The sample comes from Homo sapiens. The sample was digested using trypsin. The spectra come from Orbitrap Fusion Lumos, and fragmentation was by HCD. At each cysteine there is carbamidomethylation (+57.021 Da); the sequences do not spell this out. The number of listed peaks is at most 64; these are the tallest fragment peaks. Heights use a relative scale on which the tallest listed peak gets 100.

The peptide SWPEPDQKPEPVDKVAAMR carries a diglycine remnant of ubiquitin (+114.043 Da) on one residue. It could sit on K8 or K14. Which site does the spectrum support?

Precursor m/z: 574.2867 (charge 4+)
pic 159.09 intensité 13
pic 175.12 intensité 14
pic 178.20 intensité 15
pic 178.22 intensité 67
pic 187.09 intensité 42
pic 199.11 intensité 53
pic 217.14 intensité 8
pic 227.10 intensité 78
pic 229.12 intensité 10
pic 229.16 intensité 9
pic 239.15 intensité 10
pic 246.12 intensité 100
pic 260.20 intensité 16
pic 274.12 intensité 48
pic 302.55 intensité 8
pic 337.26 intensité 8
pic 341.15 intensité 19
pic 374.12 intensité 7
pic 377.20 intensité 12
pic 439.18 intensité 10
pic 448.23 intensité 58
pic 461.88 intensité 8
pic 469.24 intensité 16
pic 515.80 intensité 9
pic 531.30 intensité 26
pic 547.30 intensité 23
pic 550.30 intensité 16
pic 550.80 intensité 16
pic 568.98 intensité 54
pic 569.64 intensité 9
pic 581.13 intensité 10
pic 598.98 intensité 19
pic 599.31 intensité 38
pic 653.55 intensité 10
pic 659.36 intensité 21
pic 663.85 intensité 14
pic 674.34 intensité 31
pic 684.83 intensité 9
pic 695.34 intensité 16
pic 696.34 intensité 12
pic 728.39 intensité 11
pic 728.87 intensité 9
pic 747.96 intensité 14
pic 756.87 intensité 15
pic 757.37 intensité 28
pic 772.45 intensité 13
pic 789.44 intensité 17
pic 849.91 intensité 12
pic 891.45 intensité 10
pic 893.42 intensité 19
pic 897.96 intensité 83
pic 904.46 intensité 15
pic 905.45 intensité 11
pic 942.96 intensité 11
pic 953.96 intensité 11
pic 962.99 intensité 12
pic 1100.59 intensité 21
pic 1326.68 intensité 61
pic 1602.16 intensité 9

y6 at 789.44, y9 at 1100.59 and y11 at 1326.68 can be explained by K14 but not by K8. The answer is K14, corresponding to SWPEPDQKPEPVDK[GG]VAAMR.

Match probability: 0.99
Fragment matches: {"W immonium": 159.09, "y1": 175.12, "PE-28 internal": 199.11, "PE internal": 227.10, "a2": 246.12, "b2": 274.12, "PDQ internal": 341.15, "y3": 377.20, "PEPD internal": 439.18, "y4": 448.23, "PDQK internal": 469.24, "y5": 547.30, "y9(2+)": 550.80, "y15(3+)": 598.98, "y15(3+)+i": 599.31, "y11(2+)": 663.85, "y17(3+)": 674.34, "y6": 789.44, "y15(2+)": 897.96, "y7": 904.46, "y16-17(2+)": 953.96, "y9": 1100.59, "y11": 1326.68}